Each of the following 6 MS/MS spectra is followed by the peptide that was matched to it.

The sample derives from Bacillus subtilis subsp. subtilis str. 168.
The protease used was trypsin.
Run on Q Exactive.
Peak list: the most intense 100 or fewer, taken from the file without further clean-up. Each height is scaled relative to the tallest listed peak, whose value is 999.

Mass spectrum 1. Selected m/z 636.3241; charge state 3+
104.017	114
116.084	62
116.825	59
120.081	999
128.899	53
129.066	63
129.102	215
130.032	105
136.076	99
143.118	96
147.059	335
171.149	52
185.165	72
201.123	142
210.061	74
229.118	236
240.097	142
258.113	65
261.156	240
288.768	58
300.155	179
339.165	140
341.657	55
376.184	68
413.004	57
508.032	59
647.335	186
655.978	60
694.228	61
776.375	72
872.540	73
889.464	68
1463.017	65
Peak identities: imm F = 120.08; y1-H2O = 129.10; int. LD-CO = 201.12; int. LD = 229.12; b2-H2O = 240.10; b2 = 258.11; y2 = 261.16; int. ALD = 300.16; b3-H2O = 339.17; y3 = 376.18; y6 = 647.34; y7 = 776.38; y8 = 889.46
Possible identities: {"EQVLGGLC[+71.0371]FIESALDNK": 0.90}

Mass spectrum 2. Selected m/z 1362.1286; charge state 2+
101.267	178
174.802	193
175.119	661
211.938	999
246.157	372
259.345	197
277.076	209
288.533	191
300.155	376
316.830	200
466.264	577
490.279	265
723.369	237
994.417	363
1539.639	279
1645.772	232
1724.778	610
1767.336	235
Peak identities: y1 = 175.12; y2 = 246.16; b3 = 300.16; b5-H2O = 466.26; y4 = 490.28; b8-NH3 = 723.37; y8 = 994.42; y12 = 1539.64
Possible identities: {"ELGIAANAMEALC[+71.0371]DQKDEMEMIAR": 0.90}

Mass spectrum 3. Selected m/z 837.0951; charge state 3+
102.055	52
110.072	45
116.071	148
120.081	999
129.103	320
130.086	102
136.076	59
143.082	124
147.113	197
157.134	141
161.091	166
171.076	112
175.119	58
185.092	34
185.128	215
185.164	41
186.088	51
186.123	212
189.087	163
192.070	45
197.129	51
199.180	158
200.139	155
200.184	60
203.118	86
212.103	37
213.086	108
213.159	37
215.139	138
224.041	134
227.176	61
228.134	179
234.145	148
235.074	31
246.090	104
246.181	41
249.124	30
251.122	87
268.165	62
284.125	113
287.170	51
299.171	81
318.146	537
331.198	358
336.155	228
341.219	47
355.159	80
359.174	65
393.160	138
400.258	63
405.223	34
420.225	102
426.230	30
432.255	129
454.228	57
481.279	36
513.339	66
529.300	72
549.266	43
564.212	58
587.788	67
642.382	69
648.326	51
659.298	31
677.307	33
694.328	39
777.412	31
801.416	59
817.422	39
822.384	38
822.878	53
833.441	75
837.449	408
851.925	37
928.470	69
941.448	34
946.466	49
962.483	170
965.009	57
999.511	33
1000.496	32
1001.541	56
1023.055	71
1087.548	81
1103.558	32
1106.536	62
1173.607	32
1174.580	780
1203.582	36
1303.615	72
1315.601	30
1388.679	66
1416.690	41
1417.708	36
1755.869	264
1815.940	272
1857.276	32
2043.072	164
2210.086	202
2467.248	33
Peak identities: imm E = 102.06; imm F = 120.08; y1-H2O = 129.10; y1-NH3 = 130.09; y1 = 147.11; a2 = 161.09; b2-H2O = 171.08; int. PD-CO = 185.09; int. GK = 186.12; b2 = 189.09; int. IT-H2O = 197.13; int. II-CO = 199.18; int. NI-CO = 200.14; int. PD = 213.09; int. IT = 215.14; int. II = 227.18; int. NI = 228.13; y2 = 234.15; int. MN = 246.09; int. TF = 249.12; int. TGK = 287.17; b3-H2O = 318.15; b3 = 336.16; int. NII = 341.22; int. MNI = 359.17; int. FMN = 393.16; int. ITGK = 400.26; y3 = 420.23; y4 = 549.27; b5-NH3 = 564.21; y10^2+ = 587.79; y5 = 648.33; b6-NH3 = 677.31; b6 = 694.33; y14^2+ = 801.42; y7 = 833.44; y15^2+ = 851.93; y8 = 962.48; y17^2+ = 965.01; y19^2+ = 1087.55; y10 = 1174.58; y11 = 1303.62; y12 = 1416.69; y16 = 1815.94; y18 = 2043.07
Possible identities: {"STFMNIITGKLEPDEGKVEWSK": 0.99}
Theoretical neutral mass: 2508.2570 Da
Mass error: +2.6 ppm
Residues whose order the peaks leave open: S1-T2, G9-K10, P13-D14, G16-K17

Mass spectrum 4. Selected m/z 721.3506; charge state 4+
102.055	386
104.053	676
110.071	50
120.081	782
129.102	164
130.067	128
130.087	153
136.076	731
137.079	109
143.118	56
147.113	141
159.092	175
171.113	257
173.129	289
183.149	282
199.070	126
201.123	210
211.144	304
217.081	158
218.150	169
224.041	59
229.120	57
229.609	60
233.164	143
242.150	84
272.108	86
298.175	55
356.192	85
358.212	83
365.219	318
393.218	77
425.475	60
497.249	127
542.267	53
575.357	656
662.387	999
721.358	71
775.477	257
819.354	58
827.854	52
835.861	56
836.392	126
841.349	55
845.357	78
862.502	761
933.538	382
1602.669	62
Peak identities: imm E = 102.06; imm M = 104.05; imm H = 110.07; imm F = 120.08; y1-H2O = 129.10; y1-NH3 = 130.09; imm Y = 136.08; imm Y iso1 = 137.08; a2 = 143.12; y1 = 147.11; imm W = 159.09; b2 = 171.11; int. PL-CO = 183.15; int. SE-H2O = 199.07; y2-NH3 = 201.12; int. PL = 211.14; int. SE = 217.08; y2 = 218.15; int. DI = 229.12; b3 = 242.15; int. LSP = 298.18; b4 = 356.19; int. PLF = 358.21; y3 = 365.22; b5 = 542.27; y5 = 575.36; y6 = 662.39; y7 = 775.48; y8 = 862.50; y9 = 933.54
Possible identities: {"LGANWNYSHPSDIFSEMASLSPLFAK": 0.90}
Theoretical neutral mass: 2881.3745 Da
Mass error: -0.4 ppm
Residues whose order the peaks leave open: L1-G2, N6-M17, P22-L23

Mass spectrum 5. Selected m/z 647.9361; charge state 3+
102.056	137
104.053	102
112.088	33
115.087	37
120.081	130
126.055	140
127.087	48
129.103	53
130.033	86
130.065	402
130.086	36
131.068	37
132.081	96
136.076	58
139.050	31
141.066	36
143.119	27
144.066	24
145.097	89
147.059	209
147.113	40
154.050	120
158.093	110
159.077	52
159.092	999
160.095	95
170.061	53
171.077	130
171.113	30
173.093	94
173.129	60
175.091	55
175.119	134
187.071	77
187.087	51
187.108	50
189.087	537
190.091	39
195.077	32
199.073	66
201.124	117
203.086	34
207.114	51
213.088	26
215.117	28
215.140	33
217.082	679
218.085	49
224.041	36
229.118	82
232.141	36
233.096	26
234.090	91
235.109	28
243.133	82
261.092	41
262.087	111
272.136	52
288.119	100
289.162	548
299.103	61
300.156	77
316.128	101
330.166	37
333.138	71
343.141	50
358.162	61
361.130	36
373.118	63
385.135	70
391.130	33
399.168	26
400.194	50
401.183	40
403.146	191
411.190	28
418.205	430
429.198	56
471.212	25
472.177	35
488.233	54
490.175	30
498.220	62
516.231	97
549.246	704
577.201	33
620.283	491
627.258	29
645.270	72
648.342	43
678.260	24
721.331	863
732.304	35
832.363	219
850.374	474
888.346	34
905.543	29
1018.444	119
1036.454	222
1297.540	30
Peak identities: imm E = 102.06; imm M = 104.05; imm R-NH3 = 112.09; int. TA-CO = 145.10; y1-NH3 = 158.09; int. AD-CO = 159.08; imm W = 159.09; imm W iso1 = 160.10; int. TA = 173.09; int. AM-CO = 175.09; y1 = 175.12; int. AD = 187.07; a2 = 189.09; a2 iso1 = 190.09; b2-H2O = 199.07; int. DL-CO = 201.12; int. AM = 203.09; y2-NH3 = 215.12; int. LE-CO = 215.14; b2 = 217.08; b2 iso1 = 218.09; int. DL = 229.12; y2 = 232.14; int. ME-CO = 233.10; int. SC[+71.0371]-CO = 234.09; int. LE = 243.13; int. ME = 261.09; int. SC[+71.0371] = 262.09; y3-NH3 = 272.14; b3 = 288.12; y3 = 289.16; int. ADL = 300.16; int. WE = 316.13; int. LES = 330.17; int. C[+71.0371]W-CO = 333.14; int. DLE = 358.16; int. C[+71.0371]W = 361.13; int. ESC[+71.0371]-H2O = 373.12; b4-H2O = 385.14; int. ESC[+71.0371] = 391.13; y4-H2O = 400.19; b4 = 403.15; y4 = 418.21; int. EADL = 429.20; a5 = 488.23; int. C[+71.0371]WE = 490.18; b5-H2O = 498.22; b5 = 516.23; y5 = 549.25; y6 = 620.28; b6-H2O = 627.26; b6 = 645.27; y7 = 721.33; b7 = 732.30; y8-H2O = 832.36; y8 = 850.37; b8-H2O = 888.35; y9-H2O = 1018.44; y9 = 1036.45; y11 = 1297.54
Possible identities: {"SEADLESC[+71.0371]WETAMEGGR": 0.90}

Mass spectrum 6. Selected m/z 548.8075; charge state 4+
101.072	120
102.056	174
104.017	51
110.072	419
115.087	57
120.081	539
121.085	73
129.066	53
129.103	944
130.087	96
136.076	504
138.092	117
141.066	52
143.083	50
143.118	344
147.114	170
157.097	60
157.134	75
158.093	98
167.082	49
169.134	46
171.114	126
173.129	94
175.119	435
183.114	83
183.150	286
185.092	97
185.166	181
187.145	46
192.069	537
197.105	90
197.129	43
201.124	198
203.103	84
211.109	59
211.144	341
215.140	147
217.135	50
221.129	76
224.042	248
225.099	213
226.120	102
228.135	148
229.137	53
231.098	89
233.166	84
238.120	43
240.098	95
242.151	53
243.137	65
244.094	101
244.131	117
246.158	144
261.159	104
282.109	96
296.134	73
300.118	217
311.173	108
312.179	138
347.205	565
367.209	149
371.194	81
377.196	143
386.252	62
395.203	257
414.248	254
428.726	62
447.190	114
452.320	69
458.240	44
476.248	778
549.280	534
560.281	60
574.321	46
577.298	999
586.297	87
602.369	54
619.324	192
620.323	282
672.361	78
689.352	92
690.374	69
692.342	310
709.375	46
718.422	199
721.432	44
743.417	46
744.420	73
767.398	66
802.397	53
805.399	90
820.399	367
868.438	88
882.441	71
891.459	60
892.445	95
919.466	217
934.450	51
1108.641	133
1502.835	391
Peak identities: imm E = 102.06; imm H = 110.07; imm F = 120.08; imm F iso1 = 121.09; a2 = 143.12; y1-NH3 = 158.09; b2 = 171.11; y1 = 175.12; y2 = 246.16; int. PSD-H2O = 282.11; int. ASH = 296.13; int. PSD = 300.12; y3 = 347.21; a4 = 367.21; b4-H2O = 377.20; b4 = 395.20; int. FPSD = 447.19; y4-H2O = 458.24; y4 = 476.25; y10-NH3^2+ = 560.28; y5 = 577.30; b11^2+ = 602.37; y6-H2O = 672.36; y6 = 690.37; b7 = 718.42; b14-NH3^2+ = 743.42; y7 = 805.40; y8 = 892.45; b14 = 1502.84
Possible identities: {"VASHPLLKPIFPSDLTETAR": 0.99}
Theoretical neutral mass: 2191.2001 Da
Mass error: +0.4 ppm
Residues whose order the peaks leave open: V1-A2, S3-H4, P5-L7, K8-F11